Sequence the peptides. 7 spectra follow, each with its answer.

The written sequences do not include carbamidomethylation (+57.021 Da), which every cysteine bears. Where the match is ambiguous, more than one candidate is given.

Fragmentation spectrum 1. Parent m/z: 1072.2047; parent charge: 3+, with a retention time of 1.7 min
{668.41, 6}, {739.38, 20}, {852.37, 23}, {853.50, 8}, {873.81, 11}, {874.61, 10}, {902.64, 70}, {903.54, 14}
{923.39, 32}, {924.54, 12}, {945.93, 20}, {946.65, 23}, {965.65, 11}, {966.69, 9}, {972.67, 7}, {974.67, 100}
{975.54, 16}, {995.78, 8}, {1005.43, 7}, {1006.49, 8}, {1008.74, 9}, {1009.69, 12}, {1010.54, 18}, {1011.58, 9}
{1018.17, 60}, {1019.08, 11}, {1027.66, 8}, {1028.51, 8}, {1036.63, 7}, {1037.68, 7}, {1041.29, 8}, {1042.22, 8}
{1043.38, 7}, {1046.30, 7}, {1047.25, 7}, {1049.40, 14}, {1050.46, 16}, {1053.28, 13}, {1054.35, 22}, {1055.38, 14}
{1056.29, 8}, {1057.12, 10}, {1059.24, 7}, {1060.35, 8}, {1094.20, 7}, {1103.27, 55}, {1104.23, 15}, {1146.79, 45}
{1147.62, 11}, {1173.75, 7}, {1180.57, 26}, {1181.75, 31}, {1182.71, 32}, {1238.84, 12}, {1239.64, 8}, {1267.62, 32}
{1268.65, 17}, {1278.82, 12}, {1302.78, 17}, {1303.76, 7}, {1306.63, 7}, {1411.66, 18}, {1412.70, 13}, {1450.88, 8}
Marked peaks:
902.64  y(16)^2+
945.93  y(17)^2+
974.67  y(18)^2+
1018.17  y(19)^2+
1103.27  y(21)^2+
1146.79  y(22)^2+
1181.75  y(23)^2+
1238.84  y(24)^2+
1302.78  y(26)^2+
668.41  b(7)
739.38  b(8)
852.37  b(9)
923.39  b(10)
1010.54  b(11)
1180.57  b(13)
1267.62  b(14)
1411.66  b(16)
1049.40  b(12)-18
1050.46  b(12)-17
853.50  b(9) M+1
924.54  b(10) M+1
1011.58  b(11) M+1
1268.65  b(14) M+1
1412.70  b(16) M+1
Candidate sequences:
1. [Gln->pyro-Glu]-QAVSEIGALASGISGSGPTLFALCDKPETAQR, 0.90
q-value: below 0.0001

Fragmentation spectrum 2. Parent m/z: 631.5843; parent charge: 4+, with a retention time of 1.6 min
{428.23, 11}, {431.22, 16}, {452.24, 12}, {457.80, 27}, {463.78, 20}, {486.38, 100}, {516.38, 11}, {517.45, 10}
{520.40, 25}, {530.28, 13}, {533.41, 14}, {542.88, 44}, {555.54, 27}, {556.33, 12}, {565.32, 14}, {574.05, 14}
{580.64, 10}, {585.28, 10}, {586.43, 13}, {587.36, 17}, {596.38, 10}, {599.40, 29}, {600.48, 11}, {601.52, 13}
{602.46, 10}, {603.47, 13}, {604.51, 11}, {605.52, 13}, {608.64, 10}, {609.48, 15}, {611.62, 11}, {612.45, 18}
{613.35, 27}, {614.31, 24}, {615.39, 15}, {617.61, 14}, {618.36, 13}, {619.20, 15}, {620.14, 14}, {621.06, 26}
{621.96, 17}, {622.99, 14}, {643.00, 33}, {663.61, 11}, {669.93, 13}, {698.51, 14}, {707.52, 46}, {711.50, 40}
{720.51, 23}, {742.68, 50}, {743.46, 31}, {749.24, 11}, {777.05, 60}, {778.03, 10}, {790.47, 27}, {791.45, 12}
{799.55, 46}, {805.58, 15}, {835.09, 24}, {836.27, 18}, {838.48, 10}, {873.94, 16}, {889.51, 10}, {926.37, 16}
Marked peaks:
486.38  y(9)^2+
542.88  y(10)^2+
643.00  y(12)^2+
707.52  y(13)^2+
799.55  y(15)^2+
835.09  y(16)^2+
926.37  b(9)
720.51  b(14)^2+
777.05  b(15)^2+
805.58  b(16)^2+
873.94  b(17)^2+
711.50  b(14)-18^2+
533.41  y(5) or y(15)^3+
Candidate sequences:
1. QALAEDNLALAESLLGHPFTISGR, 0.90
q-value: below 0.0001

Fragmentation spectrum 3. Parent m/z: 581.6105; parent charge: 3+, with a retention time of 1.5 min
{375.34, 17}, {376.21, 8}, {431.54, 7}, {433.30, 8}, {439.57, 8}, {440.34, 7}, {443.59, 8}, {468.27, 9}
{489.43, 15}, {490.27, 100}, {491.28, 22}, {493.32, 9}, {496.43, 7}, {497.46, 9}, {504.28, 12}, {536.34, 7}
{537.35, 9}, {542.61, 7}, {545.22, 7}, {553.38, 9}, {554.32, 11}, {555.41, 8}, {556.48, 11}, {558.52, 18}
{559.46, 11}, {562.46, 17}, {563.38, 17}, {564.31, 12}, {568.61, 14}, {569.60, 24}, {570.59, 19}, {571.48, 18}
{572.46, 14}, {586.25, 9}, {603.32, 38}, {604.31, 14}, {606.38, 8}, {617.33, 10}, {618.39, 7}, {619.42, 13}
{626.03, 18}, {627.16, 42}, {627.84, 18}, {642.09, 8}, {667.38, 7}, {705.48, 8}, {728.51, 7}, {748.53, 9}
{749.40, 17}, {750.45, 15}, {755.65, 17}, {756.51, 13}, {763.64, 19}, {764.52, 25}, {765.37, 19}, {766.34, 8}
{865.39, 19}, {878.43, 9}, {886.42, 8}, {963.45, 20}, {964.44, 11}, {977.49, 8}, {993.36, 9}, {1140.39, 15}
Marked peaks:
375.34  y(3)
490.27  y(4)
603.32  y(5)
586.25  b(5)
977.49  b(8)
1140.39  b(9)
627.16  b(10)^2+
728.51  b(12)^2+
749.40  b(6) or y(6)-17
491.28  y(4) M+1
604.31  y(5) M+1
Candidate sequences:
1. DVDQQYLDYLDSLR, 0.99
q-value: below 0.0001

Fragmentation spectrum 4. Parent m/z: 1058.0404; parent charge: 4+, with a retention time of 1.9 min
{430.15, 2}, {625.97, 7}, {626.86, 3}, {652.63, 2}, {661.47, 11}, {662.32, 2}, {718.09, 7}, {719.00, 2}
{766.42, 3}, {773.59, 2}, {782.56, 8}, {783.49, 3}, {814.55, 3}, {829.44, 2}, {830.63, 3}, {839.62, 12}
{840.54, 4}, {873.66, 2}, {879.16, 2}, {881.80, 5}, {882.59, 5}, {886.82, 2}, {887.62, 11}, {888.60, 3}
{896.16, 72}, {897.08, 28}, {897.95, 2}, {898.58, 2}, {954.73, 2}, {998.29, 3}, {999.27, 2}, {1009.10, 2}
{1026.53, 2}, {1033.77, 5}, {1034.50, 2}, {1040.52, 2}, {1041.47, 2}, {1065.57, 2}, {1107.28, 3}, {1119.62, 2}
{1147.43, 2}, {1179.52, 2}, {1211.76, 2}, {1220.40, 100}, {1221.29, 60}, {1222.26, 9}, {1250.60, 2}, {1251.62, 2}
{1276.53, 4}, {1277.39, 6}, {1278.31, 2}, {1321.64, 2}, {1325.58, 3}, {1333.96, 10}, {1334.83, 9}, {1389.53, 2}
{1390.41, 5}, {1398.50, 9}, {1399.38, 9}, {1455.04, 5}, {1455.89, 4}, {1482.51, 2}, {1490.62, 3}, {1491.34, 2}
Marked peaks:
998.29  y(18)^2+
1033.77  y(19)^2+
1107.28  y(20)^2+
1220.40  y(22)^2+
1333.96  y(24)^2+
1398.50  y(25)^2+
1455.04  y(26)^2+
1490.62  y(27)^2+
766.42  b(6)
1250.60  b(11)
625.97  b(11)^2+
1321.64  b(12)
661.47  b(12)^2+
718.09  b(13)^2+
782.56  b(14)^2+
839.62  b(15)^2+
896.16  b(16)^2+
1009.10  b(18)^2+
1251.62  b(11) M+1
Candidate sequences:
1. HHQTYVNNANAALENLPEFASLPVEELITKLDQVPADK, 0.90
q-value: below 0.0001

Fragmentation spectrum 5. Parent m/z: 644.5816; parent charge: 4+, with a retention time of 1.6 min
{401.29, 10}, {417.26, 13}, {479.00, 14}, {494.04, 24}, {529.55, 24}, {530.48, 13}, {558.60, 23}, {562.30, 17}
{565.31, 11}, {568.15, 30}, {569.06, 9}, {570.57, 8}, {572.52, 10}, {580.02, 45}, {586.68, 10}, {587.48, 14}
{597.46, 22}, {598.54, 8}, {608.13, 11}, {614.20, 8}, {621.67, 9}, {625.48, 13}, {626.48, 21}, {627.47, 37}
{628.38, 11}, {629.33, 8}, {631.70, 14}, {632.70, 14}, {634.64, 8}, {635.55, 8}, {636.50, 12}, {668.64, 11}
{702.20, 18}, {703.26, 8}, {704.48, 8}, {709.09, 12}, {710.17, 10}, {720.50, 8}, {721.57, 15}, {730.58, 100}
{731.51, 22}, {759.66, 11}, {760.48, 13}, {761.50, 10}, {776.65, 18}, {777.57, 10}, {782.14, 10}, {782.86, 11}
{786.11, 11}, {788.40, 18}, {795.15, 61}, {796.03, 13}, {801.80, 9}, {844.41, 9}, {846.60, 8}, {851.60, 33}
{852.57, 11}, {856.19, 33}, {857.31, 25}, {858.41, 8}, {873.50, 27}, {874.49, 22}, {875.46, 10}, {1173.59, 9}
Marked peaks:
720.50  y(7)
479.00  y(9)^2+
580.02  y(11)^2+
730.58  y(14)^2+
795.15  y(15)^2+
851.60  y(16)^2+
568.15  y(16)^3+
760.48  b(7)
873.50  b(8)
709.09  b(13)^2+
759.66  b(14)^2+
Candidate sequences:
1. VINDNFGIIEGLMTTVHATTATQK via the M+1 peak, 0.90

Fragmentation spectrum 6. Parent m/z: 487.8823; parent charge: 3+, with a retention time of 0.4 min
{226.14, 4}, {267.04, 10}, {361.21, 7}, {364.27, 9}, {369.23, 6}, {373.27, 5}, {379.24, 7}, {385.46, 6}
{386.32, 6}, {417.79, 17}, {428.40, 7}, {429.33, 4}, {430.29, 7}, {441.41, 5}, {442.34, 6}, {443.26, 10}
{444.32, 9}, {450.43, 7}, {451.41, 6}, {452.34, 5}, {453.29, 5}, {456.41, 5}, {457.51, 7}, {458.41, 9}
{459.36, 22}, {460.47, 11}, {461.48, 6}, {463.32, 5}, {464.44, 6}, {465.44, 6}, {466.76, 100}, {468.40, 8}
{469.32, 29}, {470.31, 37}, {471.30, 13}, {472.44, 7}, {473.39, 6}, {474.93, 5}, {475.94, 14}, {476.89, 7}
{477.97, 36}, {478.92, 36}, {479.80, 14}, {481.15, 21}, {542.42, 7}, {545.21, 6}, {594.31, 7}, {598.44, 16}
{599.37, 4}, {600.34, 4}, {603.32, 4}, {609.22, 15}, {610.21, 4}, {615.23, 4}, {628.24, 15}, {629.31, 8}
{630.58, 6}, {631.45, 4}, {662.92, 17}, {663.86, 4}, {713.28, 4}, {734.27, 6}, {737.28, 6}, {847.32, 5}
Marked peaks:
379.24  y(3)
609.22  y(5)
737.28  y(6)
369.23  y(6)^2+
417.79  y(7)^2+
598.44  y(10)^2+
662.92  y(11)^2+
267.04  b(2)
481.15  b(4)
628.24  b(5)
629.31  b(5) M+1
Candidate sequences:
1. HEVDFPKDDGM[Oxidation]R, 0.99
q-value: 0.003

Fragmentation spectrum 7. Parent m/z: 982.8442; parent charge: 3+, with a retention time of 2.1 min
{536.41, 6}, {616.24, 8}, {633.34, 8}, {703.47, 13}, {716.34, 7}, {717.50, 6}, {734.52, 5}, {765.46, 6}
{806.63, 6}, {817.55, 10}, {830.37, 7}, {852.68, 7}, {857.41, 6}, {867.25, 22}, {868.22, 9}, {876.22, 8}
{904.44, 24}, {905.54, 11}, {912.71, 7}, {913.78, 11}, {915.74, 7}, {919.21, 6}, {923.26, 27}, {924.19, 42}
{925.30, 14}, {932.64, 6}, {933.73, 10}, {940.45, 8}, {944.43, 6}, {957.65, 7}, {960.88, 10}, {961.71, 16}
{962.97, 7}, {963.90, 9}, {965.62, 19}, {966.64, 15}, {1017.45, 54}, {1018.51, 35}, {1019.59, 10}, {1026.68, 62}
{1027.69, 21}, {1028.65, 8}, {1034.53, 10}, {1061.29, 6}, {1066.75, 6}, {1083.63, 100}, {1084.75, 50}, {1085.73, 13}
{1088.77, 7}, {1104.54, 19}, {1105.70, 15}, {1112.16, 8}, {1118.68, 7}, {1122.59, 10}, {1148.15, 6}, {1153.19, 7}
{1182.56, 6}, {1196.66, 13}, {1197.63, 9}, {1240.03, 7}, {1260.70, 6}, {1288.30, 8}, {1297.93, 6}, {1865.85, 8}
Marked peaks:
703.47  y(6)
1026.68  y(9)
1083.63  y(10)
1196.66  y(11)
1297.93  y(12)
965.62  y(18)^2+
904.44  b(8)
1017.45  b(9)
1104.54  b(10)
876.22  b(16)^2+
932.64  b(17)^2+
960.88  b(18)^2+
1122.59  b(21)^2+
867.25  b(16)-18^2+ or b(16)-17^2+
913.78  y(25)^3+ or y(17)-17^2+
905.54  b(8) M+1
1018.51  b(9) M+1
1027.69  y(9) M+1
1084.75  y(10) M+1
1105.70  b(10) M+1
1197.63  y(11) M+1
Candidate sequences:
1. [Gln->pyro-Glu]-QPCAHVDIISPTAFETIGPIISELINK, 0.90
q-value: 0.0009

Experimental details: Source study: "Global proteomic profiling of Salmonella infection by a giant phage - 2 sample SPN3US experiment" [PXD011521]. Cells pelleted and boiled in SDS buffer; SDS-PAGE with six gel slices per lane; TCEP reduction, iodoacetamide alkylation, trypsin digestion; label-free HPLC-ESI-MS/MS on an LTQ Orbitrap Velos Pro. Proteolysis: trypsin. The measurements were made on LTQ Orbitrap Velos. Low-resolution MS/MS; allow 0.5 m/z on fragment masses.